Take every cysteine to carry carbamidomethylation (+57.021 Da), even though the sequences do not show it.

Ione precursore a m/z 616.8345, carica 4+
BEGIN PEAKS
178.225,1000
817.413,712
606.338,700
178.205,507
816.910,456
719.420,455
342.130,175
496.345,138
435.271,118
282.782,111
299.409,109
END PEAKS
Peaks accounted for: y5+ 606.338 | y6+ +I 719.420 | b4+ 435.271 | b14++ 816.910 | internal PED 342.130 | b14++ M+1 817.413
Peptide matches:
1. ILAHLWHLGYSPEDIIGNIFR (confidence 60%)
2. other (confidence 40%)
Precursor neutral mass: 2463.309 Da

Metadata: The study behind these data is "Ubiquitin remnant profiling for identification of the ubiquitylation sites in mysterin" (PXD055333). Taxon: Homo sapiens. Proteins were cut into peptides with trypsin. Fragmentation was carried out by HCD, with Orbitrap Fusion Lumos as the instrument.